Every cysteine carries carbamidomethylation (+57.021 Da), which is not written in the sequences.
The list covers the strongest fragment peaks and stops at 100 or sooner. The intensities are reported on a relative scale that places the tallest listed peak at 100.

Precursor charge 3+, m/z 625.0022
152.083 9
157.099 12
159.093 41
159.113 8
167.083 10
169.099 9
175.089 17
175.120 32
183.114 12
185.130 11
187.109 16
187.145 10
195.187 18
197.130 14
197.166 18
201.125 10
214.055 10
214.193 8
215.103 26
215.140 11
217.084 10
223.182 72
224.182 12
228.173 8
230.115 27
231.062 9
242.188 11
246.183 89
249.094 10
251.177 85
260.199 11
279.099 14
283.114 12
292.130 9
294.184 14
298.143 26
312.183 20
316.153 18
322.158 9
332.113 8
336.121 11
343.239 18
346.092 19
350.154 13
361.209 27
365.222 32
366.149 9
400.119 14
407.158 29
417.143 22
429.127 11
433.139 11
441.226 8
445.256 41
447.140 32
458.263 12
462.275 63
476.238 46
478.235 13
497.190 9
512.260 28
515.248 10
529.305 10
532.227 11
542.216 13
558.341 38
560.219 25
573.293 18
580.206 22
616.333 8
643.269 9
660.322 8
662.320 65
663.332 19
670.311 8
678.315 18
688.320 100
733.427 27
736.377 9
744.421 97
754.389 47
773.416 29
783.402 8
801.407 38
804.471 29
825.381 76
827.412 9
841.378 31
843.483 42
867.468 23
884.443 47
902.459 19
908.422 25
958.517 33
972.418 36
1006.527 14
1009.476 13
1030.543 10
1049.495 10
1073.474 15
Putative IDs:
- KVETALSNYLELAEHR (90%)
Calculated monoisotopic mass: 1871.9741 Da; Precursor error: +5.7 ppm; Explained intensity: 10%; Backbone bonds with an ion: 10 of 15; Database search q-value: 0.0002; Measured neutral mass: 1871.985 Da
Fragment annotation:
y1+	175.120
y2+	312.183
y3+	441.226
y4+	512.260
y6+	754.389
y7+	867.468
y8+	1030.543
b2+	228.173
b4+	458.263
b5+	529.305
b9+	1006.527
y6-H2O+	736.377
Probably mixed in: KITDDDLTM(ox)YWDDVK, charge 3, m/z 625.29; its peaks: b2+ 242.188, y2+ 246.183, b3+ 343.239, y3+ 361.209, y4+ 476.238, b5+ 573.293, y5+ 662.320, b6+ 688.320, b7+ 801.407, y6+ 825.381, b8+ 902.459, y7+ 972.418, b9+ 1049.495, y8+ 1073.474

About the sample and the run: The biological material was derived from Bombyx mori. Sample conditions: material: whole animal; time: egg, freshly laid (white); stage: egg. Proteins were cut into peptides with trypsin. Mass spectrometer: Orbitrap Exploris 480. Fragmentation method: HCD.